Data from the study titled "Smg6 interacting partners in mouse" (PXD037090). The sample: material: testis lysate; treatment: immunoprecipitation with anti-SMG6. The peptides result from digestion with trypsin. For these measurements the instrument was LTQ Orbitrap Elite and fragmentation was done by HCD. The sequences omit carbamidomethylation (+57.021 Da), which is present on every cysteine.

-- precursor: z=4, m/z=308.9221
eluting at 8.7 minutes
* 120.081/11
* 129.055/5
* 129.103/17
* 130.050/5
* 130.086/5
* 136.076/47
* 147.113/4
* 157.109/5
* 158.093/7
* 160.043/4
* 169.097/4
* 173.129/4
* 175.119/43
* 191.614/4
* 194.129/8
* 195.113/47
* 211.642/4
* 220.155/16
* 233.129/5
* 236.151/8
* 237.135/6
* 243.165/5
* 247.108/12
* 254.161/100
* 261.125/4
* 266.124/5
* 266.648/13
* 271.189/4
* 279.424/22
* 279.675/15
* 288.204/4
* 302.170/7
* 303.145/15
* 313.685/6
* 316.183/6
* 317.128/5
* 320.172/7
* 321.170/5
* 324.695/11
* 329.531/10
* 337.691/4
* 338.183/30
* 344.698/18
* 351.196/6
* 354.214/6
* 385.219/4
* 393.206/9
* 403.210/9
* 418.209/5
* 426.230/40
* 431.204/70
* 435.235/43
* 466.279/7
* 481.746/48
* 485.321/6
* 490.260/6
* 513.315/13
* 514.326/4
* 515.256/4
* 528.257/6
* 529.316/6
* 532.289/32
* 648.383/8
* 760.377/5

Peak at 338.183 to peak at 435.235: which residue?
The gap is 97.052, which matches proline (P), residue mass 97.053.

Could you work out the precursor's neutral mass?
Using (m/z − 1.00728) × 4, the mass is 1231.659 Da.

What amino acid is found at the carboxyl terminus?
Residue: arginine (R).

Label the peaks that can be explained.
* 136.076 = Imm-Y
* 157.109 = y1-H2O
* 158.093 = y1-NH3
* 175.119 = y1
* 191.614 = b3 2+
* 195.113 = internal PP
* 233.129 = internal PY-CO
* 236.151 = b2-H2O
* 237.135 = b2-NH3
* 254.161 = b2
* 261.125 = internal PY
* 266.648 = y4 2+
* 320.172 = y2-H2O
* 338.183 = y2
* 344.698 = y5 2+
* 351.196 = b5 2+
* 418.209 = y3-NH3
* 426.230 = y6 2+
* 435.235 = y3
* 481.746 = y7-NH3 2+
* 490.260 = y7 2+
* 515.256 = y4-NH3
* 528.257 = b4-NH3
* 532.289 = y4

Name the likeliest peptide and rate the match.
RPQYRPPYR
Match confidence: firm, 99%

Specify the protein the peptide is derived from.
Y-box-binding protein 3 (Ybx3, Q9JKB3), residues 217 to 225.

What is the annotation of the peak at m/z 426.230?
The peak at m/z 426.230 is the ion y6 2+, which here means the last 6 residues (YRPPYR), charge 2+.